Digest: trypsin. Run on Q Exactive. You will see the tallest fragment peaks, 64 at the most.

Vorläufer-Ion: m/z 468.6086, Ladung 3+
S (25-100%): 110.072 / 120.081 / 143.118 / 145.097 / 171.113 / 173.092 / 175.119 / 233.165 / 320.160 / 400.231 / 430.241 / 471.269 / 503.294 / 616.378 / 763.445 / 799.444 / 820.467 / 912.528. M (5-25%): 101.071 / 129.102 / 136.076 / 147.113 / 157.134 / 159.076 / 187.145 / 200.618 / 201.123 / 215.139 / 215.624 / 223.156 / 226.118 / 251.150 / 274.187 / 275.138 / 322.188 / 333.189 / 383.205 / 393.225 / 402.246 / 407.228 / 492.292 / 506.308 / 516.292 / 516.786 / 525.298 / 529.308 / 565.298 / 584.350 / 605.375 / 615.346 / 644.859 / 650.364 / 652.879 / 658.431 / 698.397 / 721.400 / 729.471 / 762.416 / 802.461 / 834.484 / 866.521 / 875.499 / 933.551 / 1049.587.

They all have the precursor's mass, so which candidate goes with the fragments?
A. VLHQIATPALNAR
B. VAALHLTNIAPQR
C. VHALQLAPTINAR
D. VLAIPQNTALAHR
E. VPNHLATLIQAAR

(B)

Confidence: 99%
Marked peaks: 400.23 y3+; 175.12 y1+; 471.27 y4+; 799.44 y7+; 143.12 a2+; 110.07 H immonium; 912.53 y8+; 171.11 b2+; 820.47 b8+; 322.19 int ALH; 525.30 y9++; 698.40 y6+; 652.88 y12++; 393.23 int AALH; 200.62 y3++; 383.21 y3-NH3+; 802.46 b8-H2O+; 516.29 y9-H2O++; 101.07 Q immonium; 584.35 y5+; 605.38 b6+; 516.79 y9-NH3++; 492.29 b5+; 615.35 b12++; 1049.59 y9+; 933.55 b9+
Probable second peptide in the scan: TAFITGVAR [z=2] - 173.09 b2+; 320.16 b3+; 402.25 y4+; 503.29 y5+; 616.38 y6+; 763.45 y7+; 834.48 y8+